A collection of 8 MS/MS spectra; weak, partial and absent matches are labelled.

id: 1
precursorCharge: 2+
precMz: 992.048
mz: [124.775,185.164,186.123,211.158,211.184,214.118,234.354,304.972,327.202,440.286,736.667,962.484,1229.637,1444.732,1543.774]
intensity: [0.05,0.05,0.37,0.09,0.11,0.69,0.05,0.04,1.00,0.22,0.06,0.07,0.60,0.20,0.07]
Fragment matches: 327.202 b3, 214.118 b2, 1229.637 y12, 186.123 a2, 440.286 b4, 1444.732 y15, 962.484 y9
ID: NVIIVGGTPAVSSNTANQIK
Estimated confidence: high, 90%
PTMs: none | Chemical formula: C85H147N25O29 | Bonds covered: 6 of 19 | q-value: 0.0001 | Source protein: N-acetylmuramoyl-L-alanine amidase LytC (lytC, Q02114)

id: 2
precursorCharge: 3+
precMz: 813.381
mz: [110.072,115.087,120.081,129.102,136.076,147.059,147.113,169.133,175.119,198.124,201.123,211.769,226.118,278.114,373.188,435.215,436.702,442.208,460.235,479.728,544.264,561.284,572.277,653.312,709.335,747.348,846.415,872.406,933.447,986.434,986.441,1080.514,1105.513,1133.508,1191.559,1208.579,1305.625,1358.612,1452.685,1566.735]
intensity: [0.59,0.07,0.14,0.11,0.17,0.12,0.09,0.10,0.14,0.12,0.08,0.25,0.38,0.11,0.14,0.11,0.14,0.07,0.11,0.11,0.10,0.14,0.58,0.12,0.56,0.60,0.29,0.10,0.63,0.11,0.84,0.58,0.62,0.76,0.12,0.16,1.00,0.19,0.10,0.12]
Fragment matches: 1305.625 y12, 986.441 b7, 1133.508 b8, 933.447 y9, 1105.513 a8, 747.348 y7, 110.072 imm H, 1080.514 y10, 572.277 b4, 709.335 b5, 226.118 internal PQ, 846.415 y8, 1358.612 b10, 136.076 imm Y, 1208.579 y11, 373.188 internal FPQ, 120.081 imm F, 561.284 y5, 175.119 y1, 436.702 b6^2, 653.312 y12^2, 198.124 internal PQ-CO, 1566.735 y14, 1191.559 y11-NH3, 435.215 b3, 460.235 y4, 278.114 internal YN, 1452.685 y13, 872.406 b6
ID: RFMHHYNFPQFSVGETGPMR
Estimated confidence: very high, 99%
PTMs: none | Chemical formula: C110H156N32O28S2 | Bonds covered: 14 of 19 | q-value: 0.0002 | Source protein: Polyribonucleotide nucleotidyltransferase (pnp, P50849)

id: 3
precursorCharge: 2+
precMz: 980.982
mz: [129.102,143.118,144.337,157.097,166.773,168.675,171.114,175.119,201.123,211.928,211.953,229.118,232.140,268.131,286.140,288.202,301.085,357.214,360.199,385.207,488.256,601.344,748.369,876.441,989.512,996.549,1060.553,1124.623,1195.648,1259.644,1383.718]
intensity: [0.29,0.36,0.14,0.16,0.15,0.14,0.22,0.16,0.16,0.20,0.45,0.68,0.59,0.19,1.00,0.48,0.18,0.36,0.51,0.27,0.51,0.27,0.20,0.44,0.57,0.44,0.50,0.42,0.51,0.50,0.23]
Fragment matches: 286.140 b3, 229.118 b2, 232.140 y2, 989.512 y8, 1195.648 y11-CH4SO, 488.256 y4, 360.199 y3, 1259.644 y11, 1060.553 y9, 876.441 y7, 1124.623 y10-CH4SO, 357.214 a4, 129.102 internal GV-CO, 601.344 y5, 385.207 b4, 1383.718 y13-CH4SO, 748.369 y6, 268.131 b3-H2O, 201.123 a2, 175.119 y1, 157.097 internal GV
ID: VEGVEGMAQALQM[Oxidation]IQQGR
Estimated confidence: very high, 99%
PTMs: oxidation on M13 | Chemical formula: C80H137N25O28S2 | Bonds covered: 13 of 17 | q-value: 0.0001 | Source protein: L-cystine-binding protein TcyA (tcyA, P42199)

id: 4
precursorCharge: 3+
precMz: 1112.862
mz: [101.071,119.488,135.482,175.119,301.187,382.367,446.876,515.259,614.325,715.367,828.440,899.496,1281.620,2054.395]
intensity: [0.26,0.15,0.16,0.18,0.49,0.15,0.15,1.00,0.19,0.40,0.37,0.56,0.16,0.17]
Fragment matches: 515.259 y4, 899.496 y8, 101.071 a1, 614.325 y5, 175.119 y1
ID: QFVELQHDYNSYFC[+71.0371]IVDQHAITVPQDR
Estimated confidence: low, 60%
Next best: something else, low, 40%

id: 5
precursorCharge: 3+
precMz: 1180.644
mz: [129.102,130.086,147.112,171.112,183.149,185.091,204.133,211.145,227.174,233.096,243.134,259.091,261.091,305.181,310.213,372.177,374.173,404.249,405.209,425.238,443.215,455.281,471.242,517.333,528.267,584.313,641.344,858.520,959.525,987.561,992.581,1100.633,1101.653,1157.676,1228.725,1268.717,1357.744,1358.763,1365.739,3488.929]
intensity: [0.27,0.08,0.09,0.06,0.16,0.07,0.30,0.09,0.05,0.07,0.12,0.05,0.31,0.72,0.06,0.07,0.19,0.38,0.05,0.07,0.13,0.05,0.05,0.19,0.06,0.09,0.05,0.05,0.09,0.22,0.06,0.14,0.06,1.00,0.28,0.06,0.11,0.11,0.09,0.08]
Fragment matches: 1157.676 y11, 305.181 y3, 404.249 y4, 261.091 b2, 204.133 y2, 1228.725 y12, 129.102 y1-H2O, 987.561 y9, 517.333 y5, 374.173 b3, 183.149 internal LP-CO, 443.215 internal IEEA, 243.134 internal IE, 1357.744 y13, 1365.739 b12, 211.145 internal LP, 147.112 y1, 584.313 b5, 130.086 y1-NH3, 425.238 internal PIVD, 372.177 internal IEE, 233.096 a2, 171.112 internal AV, 310.213 internal PIV, 259.091 internal EE, 858.520 y8, 471.242 internal IEDI, 405.209 internal IQY, 227.174 internal II, 455.281 internal DIII
ID: EMLPIVDKPTIQYIIEEAVEAGIEDIIIVTGK
Estimated confidence: high, 90%
PTMs: none | Chemical formula: C161H267N35O51S | Bonds covered: 14 of 31 | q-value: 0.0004 | Source protein: UTP--glucose-1-phosphate uridylyltransferase (gtaB, Q05852)

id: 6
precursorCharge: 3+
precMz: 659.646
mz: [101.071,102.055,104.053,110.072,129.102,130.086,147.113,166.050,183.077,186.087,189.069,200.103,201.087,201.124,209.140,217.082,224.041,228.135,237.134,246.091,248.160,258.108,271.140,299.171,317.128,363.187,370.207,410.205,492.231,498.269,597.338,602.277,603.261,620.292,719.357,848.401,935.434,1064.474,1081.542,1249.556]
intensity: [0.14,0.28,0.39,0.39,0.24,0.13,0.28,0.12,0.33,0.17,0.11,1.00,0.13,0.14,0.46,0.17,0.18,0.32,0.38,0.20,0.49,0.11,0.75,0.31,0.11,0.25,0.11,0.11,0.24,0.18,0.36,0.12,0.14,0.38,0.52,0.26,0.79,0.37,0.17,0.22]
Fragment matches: 200.103 b2, 935.434 y8, 271.140 b3, 719.357 y6, 248.160 y2, 104.053 imm M, 620.292 y5, 1064.474 y9, 597.338 b7, 183.077 b2-NH3, 228.135 internal VQ, 299.171 internal QAV, 102.055 imm E, 147.113 y1, 848.401 y7, 363.187 y3, 129.102 y1-H2O, 492.231 y4, 1249.556 y12, 246.091 internal MGG, 498.269 b6, 217.082 internal ES, 186.087 internal GGA, 603.261 y5-NH3, 101.071 imm Q, 201.087 internal AE, 130.086 y1-NH3, 602.277 y5-H2O, 370.207 b4, 258.108 internal QE, 317.128 internal MGGA, 189.069 internal MG
ID: AQAVAGVMGGAESEVQEDTK
Estimated confidence: very high, 99%
PTMs: none | Chemical formula: C80H133N23O33S | Bonds covered: 15 of 19 | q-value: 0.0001 | Source protein: Phenylalanine--tRNA ligase beta subunit (pheT, P17922)

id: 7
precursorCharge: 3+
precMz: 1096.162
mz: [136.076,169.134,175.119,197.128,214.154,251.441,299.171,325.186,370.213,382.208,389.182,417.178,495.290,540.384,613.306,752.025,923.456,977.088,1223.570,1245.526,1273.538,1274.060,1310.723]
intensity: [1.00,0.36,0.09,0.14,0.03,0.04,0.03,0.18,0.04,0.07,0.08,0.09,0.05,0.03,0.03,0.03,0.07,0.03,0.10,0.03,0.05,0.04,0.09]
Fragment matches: 136.076 imm Y, 169.134 internal PV-CO, 325.186 internal PVQ, 197.128 internal PV, 1223.570 y10, 417.178 b4, 175.119 y1, 389.182 a4, 923.456 y8, 382.208 internal PVQG, 495.290 internal PVQGI, 299.171 internal QGI, 613.306 b6
ID: [Gln->pyro-Glu]-QAAYPVQGIADSVSYDHYDHYTQAGDLYR
Estimated confidence: low, 60%
Next best: something else, low, 40%

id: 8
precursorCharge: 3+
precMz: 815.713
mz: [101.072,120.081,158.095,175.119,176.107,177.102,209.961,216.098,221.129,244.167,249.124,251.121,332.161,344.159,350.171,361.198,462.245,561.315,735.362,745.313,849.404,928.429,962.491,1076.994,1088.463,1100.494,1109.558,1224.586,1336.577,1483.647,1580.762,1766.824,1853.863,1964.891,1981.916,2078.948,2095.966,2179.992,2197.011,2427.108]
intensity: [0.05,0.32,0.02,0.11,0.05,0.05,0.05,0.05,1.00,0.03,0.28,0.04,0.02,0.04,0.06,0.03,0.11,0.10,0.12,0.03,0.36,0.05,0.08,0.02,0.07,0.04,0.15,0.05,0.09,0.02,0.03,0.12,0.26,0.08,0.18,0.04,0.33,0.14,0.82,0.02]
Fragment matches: 221.129 a2, 2197.011 y18, 849.404 y6, 2095.966 y17, 120.081 imm F, 249.124 b2, 1853.863 y15, 1981.916 y16, 1109.558 y8, 2179.992 y18-NH3, 1766.824 y14, 735.362 y5, 175.119 y1, 462.245 y3, 561.315 y4, 1336.577 b12, 962.491 y7, 1964.891 y16-NH3, 350.171 b3, 101.072 imm Q, 1224.586 y9, 216.098 internal TN, 2078.948 y17-NH3, 344.159 internal TNQ, 1580.762 y12, 361.198 y2, 1483.647 b13, 332.161 b3-H2O, 158.095 y1-NH3
ID: TFTNQSGEREADFINC[+71.0371]VTWR
Estimated confidence: high, 90%
Source protein: Single-stranded DNA-binding protein A (ssbA, P37455)

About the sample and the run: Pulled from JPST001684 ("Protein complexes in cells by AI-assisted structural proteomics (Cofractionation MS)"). Sample origin: Bacillus subtilis subsp. subtilis str. 168. Proteins were proteolysed with trypsin. For these measurements the instrument was Q Exactive.